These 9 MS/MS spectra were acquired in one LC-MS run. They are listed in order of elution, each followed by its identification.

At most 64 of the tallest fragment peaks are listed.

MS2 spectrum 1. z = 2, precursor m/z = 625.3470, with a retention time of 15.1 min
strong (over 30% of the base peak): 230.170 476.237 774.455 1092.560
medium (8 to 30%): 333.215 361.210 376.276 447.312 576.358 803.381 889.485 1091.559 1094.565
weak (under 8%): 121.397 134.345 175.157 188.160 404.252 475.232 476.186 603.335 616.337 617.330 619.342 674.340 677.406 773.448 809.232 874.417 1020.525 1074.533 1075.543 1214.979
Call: [+229.1629]-MDPTEAK[+229.1629] - confident, 99%
Modifications: a TMT 6/10/11-plex tag on the N-terminus and a TMT 6/10/11-plex tag on K7
Calculated monoisotopic mass: 1248.6790 Da
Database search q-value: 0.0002
Protein match: Hsp90 co-chaperone Cdc37 (CDC37, O57476)
Organism: Gallus gallus
Labelled peaks: 230.170 -> intact tag; 333.215 -> a(1); 361.210 -> b(1); 376.276 -> y(1); 447.312 -> y(2); 476.237 -> b(2); 576.358 -> y(3); 616.337 -> p-H2O 2+; 674.340 -> b(4); 677.406 -> y(4); 774.455 -> y(5); 803.381 -> b(5); 874.417 -> b(6); 889.485 -> y(6)

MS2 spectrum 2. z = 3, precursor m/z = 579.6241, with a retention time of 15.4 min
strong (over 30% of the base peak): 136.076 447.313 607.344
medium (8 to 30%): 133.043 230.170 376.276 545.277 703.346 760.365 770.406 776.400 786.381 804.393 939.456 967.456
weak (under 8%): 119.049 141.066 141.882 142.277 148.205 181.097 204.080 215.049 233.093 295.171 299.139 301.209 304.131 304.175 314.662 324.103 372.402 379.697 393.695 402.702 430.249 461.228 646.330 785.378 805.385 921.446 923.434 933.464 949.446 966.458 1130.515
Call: [+229.1629]-AEDTGTYYC[+57.0215]AK[+229.1629] - confident, 99%
Modifications: a TMT 6/10/11-plex tag on the N-terminus, carbamidomethylation on C9 and a TMT 6/10/11-plex tag on K11
Calculated monoisotopic mass: 1735.8493 Da
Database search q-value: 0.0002
Labelled peaks: 133.043 -> Imm-C(cam); 136.076 -> Imm-Y; 230.170 -> intact tag; 301.209 -> b(1); 304.175 -> y(3) 2+; 324.103 -> internal YC[+57.0215]; 376.276 -> y(1); 430.249 -> b(2); 447.313 -> y(2); 545.277 -> b(3); 607.344 -> y(3); 646.330 -> b(4); 703.346 -> b(5); 770.406 -> y(4); 776.400 -> a(6); 786.381 -> b(6)-H2O; 804.393 -> b(6); 933.464 -> y(5); 939.456 -> a(7); 949.446 -> b(7)-H2O; 967.456 -> b(7); 1130.515 -> b(8)

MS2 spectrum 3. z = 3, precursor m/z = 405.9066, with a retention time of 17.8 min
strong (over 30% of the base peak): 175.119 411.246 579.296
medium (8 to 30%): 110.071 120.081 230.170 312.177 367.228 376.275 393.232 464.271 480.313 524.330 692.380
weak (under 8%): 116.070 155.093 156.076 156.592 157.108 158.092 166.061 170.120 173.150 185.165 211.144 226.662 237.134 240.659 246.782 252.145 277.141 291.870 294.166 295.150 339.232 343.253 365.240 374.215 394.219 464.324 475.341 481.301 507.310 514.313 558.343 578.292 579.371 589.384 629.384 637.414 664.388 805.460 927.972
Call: [+229.1629]-YADIIVHR - confident, 99%
Modifications: a TMT 6/10/11-plex tag on the N-terminus
Calculated monoisotopic mass: 1214.6974 Da
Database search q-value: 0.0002
Labelled peaks: 110.071 -> Imm-H; 156.592 -> y(2) 2+; 157.108 -> y(1)-H2O; 158.092 -> y(1)-NH3; 175.119 -> y(1); 230.170 -> intact tag; 237.134 -> internal VH; 294.166 -> y(2)-H2O; 295.150 -> y(2)-NH3; 312.177 -> y(2); 365.240 -> a(1); 393.232 -> b(1); 394.219 -> y(3)-NH3; 411.246 -> y(3); 464.271 -> b(2); 524.330 -> y(4); 579.296 -> b(3); 637.414 -> y(5); 664.388 -> a(4); 692.380 -> b(4); 805.460 -> b(5)

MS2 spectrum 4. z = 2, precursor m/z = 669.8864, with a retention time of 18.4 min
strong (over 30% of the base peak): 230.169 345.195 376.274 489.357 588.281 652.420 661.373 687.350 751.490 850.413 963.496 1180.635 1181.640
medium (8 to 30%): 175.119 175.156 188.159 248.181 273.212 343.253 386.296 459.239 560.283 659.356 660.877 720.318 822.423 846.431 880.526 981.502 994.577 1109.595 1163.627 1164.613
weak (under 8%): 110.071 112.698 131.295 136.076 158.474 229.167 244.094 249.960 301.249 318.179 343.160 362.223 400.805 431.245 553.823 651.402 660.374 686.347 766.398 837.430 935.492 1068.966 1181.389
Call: [+229.1629]-DNEVYIK[+229.1629] - confident, 99%
Modifications: a TMT 6/10/11-plex tag on the N-terminus and a TMT 6/10/11-plex tag on K7
Calculated monoisotopic mass: 1337.7597 Da
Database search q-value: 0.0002
Protein match: Protein O-glucosyltransferase 2 (KDELC1, E1BSM9)
Organism: Gallus gallus
Labelled peaks: 136.076 -> Imm-Y; 230.169 -> intact tag; 244.094 -> internal NE; 343.160 -> internal NEV; 345.195 -> b(1); 376.274 -> y(1); 431.245 -> a(2); 459.239 -> b(2); 489.357 -> y(2); 560.283 -> a(3); 588.281 -> b(3); 652.420 -> y(3); 659.356 -> a(4); 660.877 -> p-H2O 2+; 661.373 -> p-NH3 2+; 687.350 -> b(4); 751.490 -> y(4); 822.423 -> a(5); 850.413 -> b(5); 880.526 -> y(5); 963.496 -> b(6); 994.577 -> y(6)

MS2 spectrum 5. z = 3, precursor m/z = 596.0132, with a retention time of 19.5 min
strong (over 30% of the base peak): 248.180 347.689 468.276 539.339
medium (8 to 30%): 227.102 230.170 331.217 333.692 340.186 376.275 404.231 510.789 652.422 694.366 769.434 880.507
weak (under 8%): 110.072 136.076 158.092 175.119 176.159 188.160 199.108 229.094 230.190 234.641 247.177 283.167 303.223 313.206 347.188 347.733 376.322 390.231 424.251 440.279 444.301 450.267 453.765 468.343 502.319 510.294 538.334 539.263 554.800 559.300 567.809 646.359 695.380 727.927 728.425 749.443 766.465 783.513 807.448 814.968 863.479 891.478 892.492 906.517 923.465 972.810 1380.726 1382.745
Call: [+229.1629]-THPELVNNLYK[+229.1629] - confident, 99%
Modifications: a TMT 6/10/11-plex tag on the N-terminus and a TMT 6/10/11-plex tag on K11
Calculated monoisotopic mass: 1785.0191 Da
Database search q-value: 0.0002
Protein match: Protein-L-isoaspartate O-methyltransferase (PCMT1L, A0A1D5PIN1)
Organism: Gallus gallus
Labelled peaks: 110.072 -> Imm-H; 136.076 -> Imm-Y; 199.108 -> internal PE-CO; 227.102 -> internal PE; 229.094 -> internal NN; 230.170 -> intact tag; 234.641 -> b(2) 2+; 283.167 -> b(3) 2+; 303.223 -> a(1); 331.217 -> b(1); 340.186 -> internal PEL; 347.689 -> b(4) 2+; 376.275 -> y(1); 404.231 -> b(5) 2+; 440.279 -> a(2); 450.267 -> b(2)-H2O; 453.765 -> b(6) 2+; 468.276 -> b(2); 510.789 -> b(7) 2+; 539.339 -> y(2); 559.300 -> b(8)-NH3 2+; 567.809 -> b(8) 2+; 652.422 -> y(3); 694.366 -> b(4); 749.443 -> y(4)-NH3; 766.465 -> y(4); 807.448 -> b(5); 863.479 -> y(5)-NH3; 880.507 -> y(5); 906.517 -> b(6)

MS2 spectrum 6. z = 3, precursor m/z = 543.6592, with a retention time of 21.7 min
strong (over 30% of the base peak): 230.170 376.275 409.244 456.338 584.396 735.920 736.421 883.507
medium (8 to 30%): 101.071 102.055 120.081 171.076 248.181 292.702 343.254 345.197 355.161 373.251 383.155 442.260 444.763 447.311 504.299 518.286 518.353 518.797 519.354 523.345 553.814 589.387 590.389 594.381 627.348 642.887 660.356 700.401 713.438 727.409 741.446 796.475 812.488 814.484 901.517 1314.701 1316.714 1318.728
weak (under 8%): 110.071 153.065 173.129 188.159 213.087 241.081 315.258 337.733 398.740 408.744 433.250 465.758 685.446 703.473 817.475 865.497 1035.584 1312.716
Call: [+229.1629]-DK[+229.1629]DAFAFK[+229.1629] - confident, 99%
Modifications: a TMT 6/10/11-plex tag on the N-terminus, a TMT 6/10/11-plex tag on K2 and a TMT 6/10/11-plex tag on K8
Calculated monoisotopic mass: 1627.9542 Da
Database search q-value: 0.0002
Protein match: Vacuolar protein sorting 13 homolog C (VPS13C, A0A8V1A109)
Organism: Gallus gallus
Labelled peaks: 120.081 -> Imm-F; 230.170 -> intact tag; 345.197 -> b(1); 376.275 -> y(1); 409.244 -> b(3) 2+; 444.763 -> b(4) 2+; 523.345 -> y(2); 553.814 -> b(6) 2+; 594.381 -> y(3); 627.348 -> b(7) 2+; 642.887 -> y(7) 2+; 741.446 -> y(4); 812.488 -> y(5); 817.475 -> b(3); 1035.584 -> b(5)

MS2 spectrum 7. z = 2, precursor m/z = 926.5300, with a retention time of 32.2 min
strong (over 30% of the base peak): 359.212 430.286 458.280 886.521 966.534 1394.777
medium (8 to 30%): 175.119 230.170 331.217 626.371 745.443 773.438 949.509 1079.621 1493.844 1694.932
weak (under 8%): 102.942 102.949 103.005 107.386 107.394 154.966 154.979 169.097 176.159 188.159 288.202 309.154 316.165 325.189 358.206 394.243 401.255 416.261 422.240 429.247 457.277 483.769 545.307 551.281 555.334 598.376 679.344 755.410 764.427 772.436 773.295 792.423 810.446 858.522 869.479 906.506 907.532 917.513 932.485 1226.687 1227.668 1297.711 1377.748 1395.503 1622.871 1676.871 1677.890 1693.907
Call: [+229.1629]-EVPAFLPPNLEQLR - confident, 99%
Modifications: a TMT 6/10/11-plex tag on the N-terminus
Calculated monoisotopic mass: 1851.0457 Da
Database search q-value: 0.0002
Protein match: Keratocan (PRELP, A0A8V1A1E8)
Organism: Gallus gallus
Labelled peaks: 169.097 -> internal PA; 175.119 -> y(1); 230.170 -> intact tag; 288.202 -> y(2); 309.154 -> internal PPN; 316.165 -> internal PAF; 325.189 -> internal PNL; 331.217 -> a(1); 359.212 -> b(1); 416.261 -> y(3); 422.240 -> internal LPPN; 429.247 -> internal PAFL; 430.286 -> a(2); 458.280 -> b(2); 483.769 -> y(8) 2+; 545.307 -> y(4); 551.281 -> internal PPNLE; 555.334 -> b(3); 598.376 -> a(4); 626.371 -> b(4); 679.344 -> internal PPNLEQ; 745.443 -> a(5); 755.410 -> y(6)-NH3; 772.436 -> y(6); 773.438 -> b(5); 858.522 -> a(6); 869.479 -> y(7); 886.521 -> b(6); 949.509 -> y(8)-NH3; 966.534 -> y(8); 1079.621 -> y(9); 1226.687 -> y(10); 1377.748 -> y(12)-NH3; 1394.777 -> y(12); 1493.844 -> y(13)

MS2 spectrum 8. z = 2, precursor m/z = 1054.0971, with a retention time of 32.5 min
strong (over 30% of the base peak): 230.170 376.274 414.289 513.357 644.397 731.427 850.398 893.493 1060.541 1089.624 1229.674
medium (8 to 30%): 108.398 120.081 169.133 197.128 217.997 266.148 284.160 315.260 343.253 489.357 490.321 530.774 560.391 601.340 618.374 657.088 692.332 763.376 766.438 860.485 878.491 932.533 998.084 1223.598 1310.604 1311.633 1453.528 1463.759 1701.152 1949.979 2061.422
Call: [+229.1629]-IAVMSFPAEGVESAIK[+229.1629] - confident, 99%
Modifications: a TMT 6/10/11-plex tag on the N-terminus and a TMT 6/10/11-plex tag on K16
Calculated monoisotopic mass: 2106.1801 Da
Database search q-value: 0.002
Protein match: Cyclin-G-associated kinase (GAK, A0A8V0YRN4)
Organism: Gallus gallus
Labelled peaks: 120.081 -> Imm-F; 230.170 -> intact tag; 315.260 -> a(1); 343.253 -> b(1); 376.274 -> y(1); 414.289 -> b(2); 489.357 -> y(2); 513.357 -> b(3); 560.391 -> y(3); 644.397 -> b(4); 731.427 -> b(5); 860.485 -> b(6)-H2O; 878.491 -> b(6)

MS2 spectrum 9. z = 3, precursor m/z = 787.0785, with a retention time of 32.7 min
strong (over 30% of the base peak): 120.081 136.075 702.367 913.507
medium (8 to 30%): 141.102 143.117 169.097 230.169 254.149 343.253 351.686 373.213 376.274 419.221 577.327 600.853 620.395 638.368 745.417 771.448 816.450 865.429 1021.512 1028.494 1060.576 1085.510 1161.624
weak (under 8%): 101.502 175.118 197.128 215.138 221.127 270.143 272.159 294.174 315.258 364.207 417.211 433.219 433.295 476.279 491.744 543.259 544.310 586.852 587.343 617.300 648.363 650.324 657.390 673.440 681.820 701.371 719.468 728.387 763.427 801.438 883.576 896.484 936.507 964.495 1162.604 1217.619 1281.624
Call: [+229.1629]-LPM[+15.9949]DYYGITFPAPATLTSR - confident, 99%
Modifications: a TMT 6/10/11-plex tag on the N-terminus and oxidation on M3
Calculated monoisotopic mass: 2358.2133 Da
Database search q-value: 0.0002
Labelled peaks: 120.081 -> Imm-F; 136.075 -> Imm-Y; 141.102 -> internal PA-CO; 169.097 -> internal PA; 175.118 -> y(1); 197.128 -> internal IT-H2O; 215.138 -> internal IT; 230.169 -> intact tag; 254.149 -> internal GIT-H2O; 270.143 -> internal PAT; 272.159 -> internal GIT; 315.258 -> a(1); 343.253 -> b(1); 364.207 -> y(7)-H2O 2+; 373.213 -> y(7) 2+; 417.211 -> internal TFPA; 476.279 -> y(4); 577.327 -> y(5); 587.343 -> b(3); 638.368 -> b(4)-CH4SO; 648.363 -> y(6); 702.367 -> b(4); 728.387 -> y(7)-NH3; 745.417 -> y(7); 816.450 -> y(8); 865.429 -> b(5); 896.484 -> y(9)-NH3; 913.507 -> y(9); 964.495 -> b(6)-CH4SO; 1021.512 -> b(7)-CH4SO; 1028.494 -> b(6); 1060.576 -> y(10); 1085.510 -> b(7); 1161.624 -> y(11); 1281.624 -> b(9)-H2O

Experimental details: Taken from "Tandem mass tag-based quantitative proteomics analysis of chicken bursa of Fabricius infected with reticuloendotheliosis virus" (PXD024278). Sample species: Gallus gallus. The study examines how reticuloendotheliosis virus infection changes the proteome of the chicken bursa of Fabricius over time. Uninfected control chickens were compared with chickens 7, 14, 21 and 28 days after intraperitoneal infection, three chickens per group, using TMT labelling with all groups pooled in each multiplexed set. Conditions of this sample: strain: specific-pathogen-free chicken; material: bursa of Fabricius; fraction: 5. Cleavage enzyme: trypsin. Fragment spectra were generated by HCD and measured on Q Exactive Plus.